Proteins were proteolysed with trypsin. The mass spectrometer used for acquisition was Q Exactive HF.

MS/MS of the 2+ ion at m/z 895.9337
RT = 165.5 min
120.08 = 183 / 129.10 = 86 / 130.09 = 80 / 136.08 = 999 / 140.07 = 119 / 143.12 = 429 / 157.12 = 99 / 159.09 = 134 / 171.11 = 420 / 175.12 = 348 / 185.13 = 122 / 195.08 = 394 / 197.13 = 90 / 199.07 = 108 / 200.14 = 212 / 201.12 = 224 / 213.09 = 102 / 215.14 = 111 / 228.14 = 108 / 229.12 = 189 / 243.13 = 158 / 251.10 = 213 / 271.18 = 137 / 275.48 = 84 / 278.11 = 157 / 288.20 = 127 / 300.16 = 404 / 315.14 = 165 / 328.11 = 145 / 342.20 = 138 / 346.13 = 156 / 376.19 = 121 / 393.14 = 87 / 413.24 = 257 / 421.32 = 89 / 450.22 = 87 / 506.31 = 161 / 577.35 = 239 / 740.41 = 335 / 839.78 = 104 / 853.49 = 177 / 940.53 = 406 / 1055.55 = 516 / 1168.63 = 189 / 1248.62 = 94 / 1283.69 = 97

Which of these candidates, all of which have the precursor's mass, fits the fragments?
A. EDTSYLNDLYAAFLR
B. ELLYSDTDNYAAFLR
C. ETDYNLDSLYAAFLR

Select C (ETDYNLDSLYAAFLR).

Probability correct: 99%
Peak identities: y1 (175.12), y2 (288.20), y4 (506.31), y5 (577.35), y6 (740.41), y7 (853.49), y8 (940.53), y9 (1055.55), y10 (1168.63), b3 (346.13), y2-NH3 (271.18), b2-H2O (213.09), b3-H2O (328.11), int(NL-CO) (200.14), int(SL) (201.12), int(NL) (228.14), int(LD) (229.12), int(YN) (278.11), int(DYN) (393.14), immonium F (120.08), immonium Y (136.08)